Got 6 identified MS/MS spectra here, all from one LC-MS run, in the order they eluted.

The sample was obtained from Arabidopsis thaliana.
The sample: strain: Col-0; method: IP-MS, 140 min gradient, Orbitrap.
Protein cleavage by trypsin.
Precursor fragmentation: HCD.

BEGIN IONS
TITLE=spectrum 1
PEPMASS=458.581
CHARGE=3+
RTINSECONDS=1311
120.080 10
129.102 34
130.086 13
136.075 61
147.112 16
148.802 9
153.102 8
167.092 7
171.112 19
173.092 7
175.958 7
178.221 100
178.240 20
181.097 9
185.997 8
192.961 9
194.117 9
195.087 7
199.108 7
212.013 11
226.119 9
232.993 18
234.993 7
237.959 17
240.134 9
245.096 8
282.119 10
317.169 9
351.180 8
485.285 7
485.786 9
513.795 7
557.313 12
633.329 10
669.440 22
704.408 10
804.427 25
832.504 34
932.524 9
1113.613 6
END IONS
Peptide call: YPSGHYVRPIGK
Confidence: almost certain
Peak annotations:
immonium Y 136.075
y1-H2O 129.102
y7 832.504
y6 669.440
y1 147.112
y1-NH3 130.086
y10(2+) 557.313
internal SGH 282.119
y8(2+) 485.285
y9(2+) 513.795
y10 1113.613

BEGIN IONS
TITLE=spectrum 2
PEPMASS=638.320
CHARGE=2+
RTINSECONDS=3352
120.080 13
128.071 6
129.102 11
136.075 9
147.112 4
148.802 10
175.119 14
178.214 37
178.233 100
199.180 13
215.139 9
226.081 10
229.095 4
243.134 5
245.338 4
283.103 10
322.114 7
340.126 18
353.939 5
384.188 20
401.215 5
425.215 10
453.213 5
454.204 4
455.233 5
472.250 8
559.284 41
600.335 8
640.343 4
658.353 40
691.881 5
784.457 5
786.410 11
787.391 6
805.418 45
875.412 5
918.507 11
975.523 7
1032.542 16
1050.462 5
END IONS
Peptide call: ENGGLFVSAPER
Confidence: almost certain
Peak annotations:
y7 805.418
y5 559.284
y6 658.353
y3-NH3 384.188
b4-H2O 340.126
y10 1032.542
y1 175.119
immonium F 120.080
y8 918.507
b3-H2O 283.103
b2-H2O 226.081
y4 472.250
y9 975.523
b5-H2O 453.213
b9 875.412
y3 401.215
y6-H2O 640.343
internal NGG 229.095

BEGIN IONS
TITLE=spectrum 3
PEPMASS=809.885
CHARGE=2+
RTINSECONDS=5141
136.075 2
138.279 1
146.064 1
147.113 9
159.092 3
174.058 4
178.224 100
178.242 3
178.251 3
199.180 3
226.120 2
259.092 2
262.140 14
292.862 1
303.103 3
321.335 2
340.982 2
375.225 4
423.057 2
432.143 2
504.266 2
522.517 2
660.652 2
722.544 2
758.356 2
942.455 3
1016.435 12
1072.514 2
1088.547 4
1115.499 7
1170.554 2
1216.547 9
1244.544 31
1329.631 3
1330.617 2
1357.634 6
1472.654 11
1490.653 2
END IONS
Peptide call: (+42.01)-MEEVAREEVEIDK
Confidence: almost certain
Peak annotations:
b10 1244.544
y2 262.140
b8 1016.435
b12 1472.654
y1 147.113
a10 1216.547
b9 1115.499
b11 1357.634
y3 375.225
y9 1088.547
b1 174.058
b2 303.103
a11 1329.631
y4 504.266
b6 758.356
internal EE 259.092
b3 432.143
a1 146.064

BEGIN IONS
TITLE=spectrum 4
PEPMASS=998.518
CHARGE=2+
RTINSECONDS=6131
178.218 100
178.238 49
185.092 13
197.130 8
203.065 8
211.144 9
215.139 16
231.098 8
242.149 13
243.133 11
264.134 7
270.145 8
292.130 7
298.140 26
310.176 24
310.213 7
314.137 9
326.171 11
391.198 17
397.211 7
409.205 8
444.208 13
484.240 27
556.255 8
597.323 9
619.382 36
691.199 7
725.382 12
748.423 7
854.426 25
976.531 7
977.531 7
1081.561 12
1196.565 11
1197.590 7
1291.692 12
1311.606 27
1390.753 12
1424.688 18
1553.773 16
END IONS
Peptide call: DSIQYVNTVEVEPLVYK
Confidence: highly likely
Peak annotations:
y5 619.382
b3-H2O 298.140
y2 310.176
b4 444.208
b2 203.065
y6 748.423
y8 M+1 977.531
y8 976.531

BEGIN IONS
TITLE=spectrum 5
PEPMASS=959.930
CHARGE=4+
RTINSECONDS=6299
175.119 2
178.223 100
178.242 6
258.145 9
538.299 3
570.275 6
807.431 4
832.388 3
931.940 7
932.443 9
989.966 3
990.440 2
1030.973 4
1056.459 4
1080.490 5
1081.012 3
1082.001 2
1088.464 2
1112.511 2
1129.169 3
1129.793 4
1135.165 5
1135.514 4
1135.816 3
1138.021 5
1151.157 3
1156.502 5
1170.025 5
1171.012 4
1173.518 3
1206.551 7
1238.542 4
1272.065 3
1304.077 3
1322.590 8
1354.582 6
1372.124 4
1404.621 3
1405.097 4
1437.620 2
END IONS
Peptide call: SGILGENNNMVTMHDVM(+15.99)DAQFVYDNSRDESYLR
Confidence: highly likely
Peak annotations:
b3 258.145
y15(2+) M+1 932.443
y22-CH4SO(2+) 1322.590
y20-CH4SO(2+) 1206.551
y15(2+) 931.940
y22(2+) 1354.582
y9(2+) 570.275
y19(2+) 1170.025
y19-CH4SO(2+) 1138.021
y20(2+) 1238.542
y21-CH4SO(2+) 1272.065
y21(2+) 1304.077
y4 538.299
y13(2+) 832.388
y1 175.119
y18(2+) 1112.511

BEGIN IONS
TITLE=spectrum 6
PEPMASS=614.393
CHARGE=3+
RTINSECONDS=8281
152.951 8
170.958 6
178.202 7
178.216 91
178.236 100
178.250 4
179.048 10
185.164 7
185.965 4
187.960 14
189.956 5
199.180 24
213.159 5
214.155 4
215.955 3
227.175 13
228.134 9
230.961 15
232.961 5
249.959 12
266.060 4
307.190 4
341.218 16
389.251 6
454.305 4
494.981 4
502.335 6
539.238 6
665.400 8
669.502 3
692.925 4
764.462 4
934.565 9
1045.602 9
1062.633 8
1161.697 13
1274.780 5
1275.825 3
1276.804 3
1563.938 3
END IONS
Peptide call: IIIVQIVQGLVYLNKK
Confidence: almost certain
Peak annotations:
a2 199.180
internal IVQ 341.218
b2 227.175
y10 1161.697
y9-NH3 1045.602
y8 934.565
y9 1062.633
y5 665.400
y3 389.251
y4 502.335
y11 1274.780
internal IIVQ 454.305
y6 764.462